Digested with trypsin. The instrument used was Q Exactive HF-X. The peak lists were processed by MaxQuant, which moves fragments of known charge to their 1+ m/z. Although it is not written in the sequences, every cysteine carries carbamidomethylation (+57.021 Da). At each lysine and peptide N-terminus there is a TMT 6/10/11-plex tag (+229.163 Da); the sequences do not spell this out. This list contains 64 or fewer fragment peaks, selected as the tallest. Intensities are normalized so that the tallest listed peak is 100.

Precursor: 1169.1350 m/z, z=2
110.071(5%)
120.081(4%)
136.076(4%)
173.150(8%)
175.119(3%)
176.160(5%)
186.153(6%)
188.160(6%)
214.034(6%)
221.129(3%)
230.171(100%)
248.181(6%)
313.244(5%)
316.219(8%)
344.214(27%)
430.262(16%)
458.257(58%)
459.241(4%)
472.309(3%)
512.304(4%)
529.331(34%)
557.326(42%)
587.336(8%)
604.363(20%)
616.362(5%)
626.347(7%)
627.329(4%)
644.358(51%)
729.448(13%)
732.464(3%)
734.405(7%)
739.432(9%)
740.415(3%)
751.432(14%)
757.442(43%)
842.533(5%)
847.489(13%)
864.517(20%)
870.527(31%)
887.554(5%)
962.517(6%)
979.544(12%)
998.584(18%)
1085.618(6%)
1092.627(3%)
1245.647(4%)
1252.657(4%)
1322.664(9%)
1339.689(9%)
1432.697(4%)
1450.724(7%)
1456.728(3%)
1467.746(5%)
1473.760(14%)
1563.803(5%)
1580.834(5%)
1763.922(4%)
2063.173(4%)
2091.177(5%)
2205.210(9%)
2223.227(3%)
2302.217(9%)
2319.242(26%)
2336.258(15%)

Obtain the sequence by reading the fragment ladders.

The neutral mass of the precursor (m/z 1169.1350, 2+) is 2336.255 Da.

Beginning at water plus a proton (19.018), read the y ions from the C-terminus:
y ion 604.363: +585.345 = an unresolved gap
y ion 751.432: +147.069 = F
y ion 864.517: +113.085 = L/I
y ion 979.544: +115.027 = D
y ion 1092.627: +113.083 = L/I
y ion 1252.657: +160.030 = C(+57.02)
y ion 1339.689: +87.032 = S
y ion 1467.746: +128.057 = Q
y ion 1580.834: +113.088 = L/I
What remains between the final y ion and the whole peptide (MH+)? 756.43 = an unresolved gap

Series: b; read from: N-terminus; start: a proton (1.007):
b1 344.214: +343.207 = N with the terminal +229.16
b2 458.257: +114.043 = N
b3 557.326: +99.069 = V
b4 644.358: +87.032 = S
b5 757.442: +113.084 = L/I
b6 870.527: +113.085 = L/I
b7 998.584: +128.057 = Q
b8 1085.618: +87.034 = S
b9 1245.647: +160.029 = C(+57.02)
b11 1473.760: +228.113 = maybe D + L/I, or E + V, or M + P; order not shown
b ion 2091.177: +617.417 = an unresolved gap
b ion 2205.210: +114.033 = N
Step from the final b ion to the whole peptide (MH+ - H2O): 114.04 = N

Given the precursor mass, the b ion at 2091.177 and the y ion at 604.363 break bonds that are 357.27 apart: K(+229.16)

Peptide: NNVSLLQSCIDLFKNN | calculated mass: 2336.256 Da. The masses do not tell L from I, so that choice is not read from the ladders.

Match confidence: firm, 99%
Ions assigned: 604.363 [y3] | 751.432 [y4] | 864.517 [y5] | 979.544 [y6] | 1092.627 [y7] | 1252.657 [y8] | 1339.689 [y9] | 1467.746 [y10] | 1580.834 [y11] | 344.214 [b1] | 458.257 [b2] | 557.326 [b3] | 644.358 [b4] | 757.442 [b5] | 870.527 [b6] | 998.584 [b7] | 1085.618 [b8] | 1245.647 [b9] | 1473.760 [b11] | 2091.177 [b14] | 2205.210 [b15] | 587.336 [y3-NH3] | 734.405 [y4-NH3] | 847.489 [y5-NH3] | 962.517 [y6-NH3] | 1322.664 [y9-NH3] | 1450.724 [y10-NH3] | 1563.803 [y11-NH3] | 1763.922 [y13-NH3] | 626.347 [b4-H2O] | 627.329 [b4-NH3] | 739.432 [b5-H2O] | 740.415 [b5-NH3] | 1456.728 [b11-NH3] | 316.219 [a1] | 430.262 [a2] | 529.331 [a3] | 616.362 [a4] | 729.448 [a5] | 842.533 [a6] | 2063.173 [a14] | 472.309 [int. KN] | 732.464 [int. LFKN] | 120.081 [immonium F] | 230.171 [cleaved tag]